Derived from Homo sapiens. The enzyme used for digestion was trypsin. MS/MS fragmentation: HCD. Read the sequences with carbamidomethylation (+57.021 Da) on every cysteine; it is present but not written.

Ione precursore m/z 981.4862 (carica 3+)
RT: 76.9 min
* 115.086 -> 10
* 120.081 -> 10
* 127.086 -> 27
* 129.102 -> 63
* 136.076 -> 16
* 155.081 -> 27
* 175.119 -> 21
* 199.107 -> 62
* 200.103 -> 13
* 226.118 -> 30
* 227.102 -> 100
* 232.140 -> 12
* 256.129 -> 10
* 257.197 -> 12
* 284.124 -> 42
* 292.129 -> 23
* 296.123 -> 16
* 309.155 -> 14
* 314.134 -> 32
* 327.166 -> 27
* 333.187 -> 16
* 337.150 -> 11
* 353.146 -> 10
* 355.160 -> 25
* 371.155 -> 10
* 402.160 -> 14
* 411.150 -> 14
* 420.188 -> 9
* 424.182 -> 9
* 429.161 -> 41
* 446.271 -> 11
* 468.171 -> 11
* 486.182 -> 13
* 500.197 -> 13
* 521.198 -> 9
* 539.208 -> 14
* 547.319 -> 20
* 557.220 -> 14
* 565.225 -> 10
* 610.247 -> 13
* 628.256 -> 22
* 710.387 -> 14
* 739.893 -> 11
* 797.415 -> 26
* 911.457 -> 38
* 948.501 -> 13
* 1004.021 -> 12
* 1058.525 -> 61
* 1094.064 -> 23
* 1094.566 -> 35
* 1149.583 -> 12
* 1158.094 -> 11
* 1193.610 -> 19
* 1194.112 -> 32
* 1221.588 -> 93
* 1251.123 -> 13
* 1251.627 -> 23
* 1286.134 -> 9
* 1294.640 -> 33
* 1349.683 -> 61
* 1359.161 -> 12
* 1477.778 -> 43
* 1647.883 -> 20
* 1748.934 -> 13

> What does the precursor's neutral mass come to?
Applying (m/z − 1.00728) × 3 yields 2941.437 Da.

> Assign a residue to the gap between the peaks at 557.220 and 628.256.
For a gap of 71.036, the match is alanine (A), with residue mass 71.037.

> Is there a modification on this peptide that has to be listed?
No modifications to list.

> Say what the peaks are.
| m/z | ion |
|---|---|
| 120.081 | F immonium |
| 127.086 | int(GP-CO) |
| 136.076 | Y immonium |
| 155.081 | int(GP) |
| 175.119 | y1 |
| 199.107 | int(PE-CO) |
| 200.103 | int(AQ) |
| 226.118 | b3 |
| 227.102 | int(PE) |
| 232.140 | y2 |
| 257.197 | int(KK) |
| 284.124 | int(GPE) |
| 292.129 | int(QY) |
| 296.123 | int(PES-H2O) |
| 314.134 | int(PES) |
| 327.166 | a4 |
| 333.187 | y3 |
| 337.150 | b4-H2O |
| 355.160 | b4 |
| 371.155 | int(GPES) |
| 402.160 | int(SDAQ) |
| 420.188 | int(QYQ) |
| 424.182 | b5-H2O |
| 429.161 | int(PESD) |
| 446.271 | y4 |
| 500.197 | int(PESDA) |
| 539.208 | b6-H2O |
| 547.319 | y5 |
| 557.220 | b6 |
| 610.247 | b7-H2O |
| 628.256 | b7 |
| 710.387 | y6 |
| 797.415 | y7 |
| 911.457 | y8 |
| 948.501 | y16(2+) |
| 1004.021 | y17-NH3(2+) |
| 1058.525 | y9 |
| 1094.064 | y18(2+) |
| 1094.566 | y18(2+)+i |
| 1149.583 | y19-NH3(2+) |
| 1158.094 | y19(2+) |
| 1193.610 | y20(2+) |
| 1194.112 | y20(2+)+i |
| 1221.588 | y10 |
| 1251.123 | y21(2+) |
| 1251.627 | y21(2+)+i |
| 1286.134 | y22-NH3(2+) |
| 1294.640 | y22(2+) |
| 1349.683 | y11 |
| 1359.161 | y23(2+) |
| 1477.778 | y12 |
| 1647.883 | y14 |
| 1748.934 | y15 |

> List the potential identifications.
AGPESDAQYQFTGIKKYFNSYTLTGR (near certain, 99%)